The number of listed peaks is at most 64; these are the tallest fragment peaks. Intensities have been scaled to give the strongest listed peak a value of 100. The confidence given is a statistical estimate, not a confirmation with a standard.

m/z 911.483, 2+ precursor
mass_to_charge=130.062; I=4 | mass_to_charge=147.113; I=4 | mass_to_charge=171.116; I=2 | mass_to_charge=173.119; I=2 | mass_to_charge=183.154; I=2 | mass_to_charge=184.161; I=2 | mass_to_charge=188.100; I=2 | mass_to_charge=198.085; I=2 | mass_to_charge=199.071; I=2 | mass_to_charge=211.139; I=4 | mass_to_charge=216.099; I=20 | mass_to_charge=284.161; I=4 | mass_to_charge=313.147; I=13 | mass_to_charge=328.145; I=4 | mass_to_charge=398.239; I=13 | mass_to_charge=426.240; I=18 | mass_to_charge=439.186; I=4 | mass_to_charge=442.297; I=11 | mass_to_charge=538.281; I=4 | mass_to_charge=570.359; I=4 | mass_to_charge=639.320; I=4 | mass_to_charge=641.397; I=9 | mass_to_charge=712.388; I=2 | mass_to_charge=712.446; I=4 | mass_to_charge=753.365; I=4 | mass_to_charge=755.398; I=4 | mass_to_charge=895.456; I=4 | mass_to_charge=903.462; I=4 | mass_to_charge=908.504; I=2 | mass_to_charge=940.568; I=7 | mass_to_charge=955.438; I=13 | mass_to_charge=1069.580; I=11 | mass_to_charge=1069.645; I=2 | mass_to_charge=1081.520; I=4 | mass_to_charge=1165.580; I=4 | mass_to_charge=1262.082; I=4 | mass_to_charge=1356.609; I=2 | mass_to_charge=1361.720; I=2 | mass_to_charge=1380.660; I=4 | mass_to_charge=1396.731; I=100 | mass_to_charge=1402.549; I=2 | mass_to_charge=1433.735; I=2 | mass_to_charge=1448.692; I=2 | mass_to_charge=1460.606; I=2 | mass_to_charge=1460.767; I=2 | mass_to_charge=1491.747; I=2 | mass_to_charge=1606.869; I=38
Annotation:
147.113,y1
442.297,y4
570.359,y5
641.397,y6
712.446,y7
1069.580,y10
1396.731,y13
755.398,y14(2+)
1606.869,y15
216.099,b2
313.147,b3
426.240,b4
753.365,b7
1380.660,b13
198.085,b2-H2O
199.071,b2-NH3
188.100,a2
398.239,a4
Peptide: SQPLPTEEEVAAQPVVK
Certainty: confident, 99%
Mods: none; Elemental formula: C80H132N20O28; Matched intensity: 72%; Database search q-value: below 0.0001; Precursor neutral mass: 1820.951 Da; Order not shown by the fragments: S1-Q2, P5-E7, E8-V10, P14-V16

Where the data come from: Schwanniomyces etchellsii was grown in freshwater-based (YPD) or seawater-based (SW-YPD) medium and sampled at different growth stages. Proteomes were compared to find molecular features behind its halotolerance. Cells lysed, protein cleaned on 1D SDS-PAGE gel, trypsin digestion; nanoLC C18, 45 min gradient, TripleTOF 6600plus in SWATH mode, spectral library from gel slices. Sample details: organism: Schwanniomyces etchellsii; strain: CECT 11406; material: yeast cells. Digestion was done with trypsin. Instrument of acquisition: TripleTOF 6600+.